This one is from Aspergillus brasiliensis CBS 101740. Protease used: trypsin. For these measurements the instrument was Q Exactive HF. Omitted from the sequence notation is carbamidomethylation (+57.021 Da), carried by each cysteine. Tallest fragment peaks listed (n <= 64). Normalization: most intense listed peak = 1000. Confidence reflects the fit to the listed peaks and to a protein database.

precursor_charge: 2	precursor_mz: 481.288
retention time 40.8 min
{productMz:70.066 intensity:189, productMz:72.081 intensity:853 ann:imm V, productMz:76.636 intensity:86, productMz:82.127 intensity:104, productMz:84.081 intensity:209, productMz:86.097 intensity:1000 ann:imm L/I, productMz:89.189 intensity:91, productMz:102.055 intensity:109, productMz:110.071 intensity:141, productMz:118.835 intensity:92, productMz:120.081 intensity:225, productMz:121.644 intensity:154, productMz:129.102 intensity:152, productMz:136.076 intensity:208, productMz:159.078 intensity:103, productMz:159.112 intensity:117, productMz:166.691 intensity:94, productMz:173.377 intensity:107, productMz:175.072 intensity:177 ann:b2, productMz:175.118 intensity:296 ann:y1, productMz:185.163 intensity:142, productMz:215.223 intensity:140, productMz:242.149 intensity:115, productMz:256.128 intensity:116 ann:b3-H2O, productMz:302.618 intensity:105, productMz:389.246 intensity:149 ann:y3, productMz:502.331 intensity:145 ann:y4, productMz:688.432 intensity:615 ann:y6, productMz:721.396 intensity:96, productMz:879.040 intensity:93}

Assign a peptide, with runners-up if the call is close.
SSVSVLLTR
Confidence: 99%
Other contenders: nothing close

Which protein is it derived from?
Coatomer subunit gamma (ASPBRDRAFT_54474, A0A1L9ULW1), residues 526 to 534.

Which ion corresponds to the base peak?
What appears at m/z 86.097 is imm L/I, namely the immonium ion of leucine or isoleucine.

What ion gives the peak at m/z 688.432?
Ion: y6. m/z: 688.432. Corresponds to the last 6 residues (SVLLTR), charge 1+.

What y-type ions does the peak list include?
y1, y3, y4 and y6.